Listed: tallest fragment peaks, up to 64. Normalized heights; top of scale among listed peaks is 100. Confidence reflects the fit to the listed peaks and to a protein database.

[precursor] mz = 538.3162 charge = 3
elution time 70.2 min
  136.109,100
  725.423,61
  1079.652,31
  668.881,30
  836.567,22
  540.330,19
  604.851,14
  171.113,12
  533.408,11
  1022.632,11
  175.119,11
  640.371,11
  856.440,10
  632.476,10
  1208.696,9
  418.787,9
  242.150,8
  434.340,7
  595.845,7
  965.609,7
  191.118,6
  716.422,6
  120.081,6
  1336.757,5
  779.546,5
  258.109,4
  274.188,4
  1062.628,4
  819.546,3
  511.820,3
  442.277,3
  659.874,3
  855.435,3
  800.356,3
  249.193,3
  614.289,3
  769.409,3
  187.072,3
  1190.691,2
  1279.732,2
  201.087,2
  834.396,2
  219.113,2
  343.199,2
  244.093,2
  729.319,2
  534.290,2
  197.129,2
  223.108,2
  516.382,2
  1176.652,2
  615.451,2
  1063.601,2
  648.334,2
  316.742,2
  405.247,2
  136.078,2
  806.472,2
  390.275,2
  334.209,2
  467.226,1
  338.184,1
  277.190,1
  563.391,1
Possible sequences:
* [Dimethyl:2H(4)]-MLGAEGGEGFVVK[Dimethyl:2H(4)]VR: probable
Chemical formula: C72H113[2H]8N19O20S; Mass error: +0.6 ppm; Explained intensity: 90%; Source protein: Heterogeneous nuclear ribonucleoprotein H (Hnrnph1, O35737); Protein's organism: Mus musculus; Precursor neutral mass: 1611.927 Da
Labelled peaks: 120.081 [immonium F], 136.109 [a1], 171.113 [internal-LG], 175.119 [y1], 187.072 [internal-EG], 201.087 [internal-AE], 242.150 [internal-LGA], 244.093 [internal-EGG], 249.193 [a2], 258.109 [internal-GAE], 274.188 [y2], 277.190 [b2], 316.742 [y5 2+], 334.209 [b3], 390.275 [y6 2+], 405.247 [b4], 418.787 [y7 2+], 434.340 [y3], 511.820 [y9 2+], 516.382 [y4-NH3], 533.408 [y4], 534.290 [b5], 540.330 [y10 2+], 595.845 [y11-H2O 2+], 604.851 [y11 2+], 615.451 [y5-NH3], 632.476 [y5], 640.371 [y12 2+], 648.334 [b7], 659.874 [y13-H2O 2+], 668.881 [y13 2+], 716.422 [y14-H2O 2+], 725.423 [y14 2+], 779.546 [y6], 819.546 [y7-NH3], 834.396 [b9], 836.567 [y7], 965.609 [y8], 1022.632 [y9], 1062.628 [y10-NH3], 1079.652 [y10], 1190.691 [y11-H2O], 1208.696 [y11], 1279.732 [y12], 1336.757 [y13]

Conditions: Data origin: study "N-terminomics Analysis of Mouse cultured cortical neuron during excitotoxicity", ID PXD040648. Source organism: Mus musculus. Sample conditions: strain: C57BL/6; material: primary cortical neurons (embryonic, 7 days in vitro); medium: neurobasal medium with B27; extract: N-terminal peptide enrichment (TAILS); fraction: fraction 2. Digestion was done with trypsin. Fragmentation was carried out by HCD, with LTQ Orbitrap as the instrument.